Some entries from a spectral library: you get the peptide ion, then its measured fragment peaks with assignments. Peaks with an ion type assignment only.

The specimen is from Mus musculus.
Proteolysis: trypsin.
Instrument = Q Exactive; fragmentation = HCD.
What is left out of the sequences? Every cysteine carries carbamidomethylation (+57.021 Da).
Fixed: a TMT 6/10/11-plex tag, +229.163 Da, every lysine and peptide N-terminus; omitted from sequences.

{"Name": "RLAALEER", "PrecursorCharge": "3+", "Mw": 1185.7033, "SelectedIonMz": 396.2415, "peaks": [[102.055, 0.26, "imm(E)"], [112.087, 0.25, "imm(R-NH3)"], [158.092, 0.23, "y1-NH3"], [175.119, 1.00, "y1"], [193.639, 0.18, "b1++"], [230.170, 0.40, "tag ion"], [304.161, 0.45, "y2"], [321.217, 0.13, "b4++"], [369.244, 0.22, "b5-NH3++"], [377.759, 0.21, "b5++"], [433.202, 0.28, "y3"], [442.279, 0.21, "b6++"], [482.327, 0.28, "b2-NH3"], [546.286, 0.19, "y4"], [553.364, 0.29, "b3-NH3"], [617.321, 0.19, "y5"], [624.400, 0.18, "b4-NH3"], [688.358, 0.11, "y6"]]}
Confidence in the match: 99%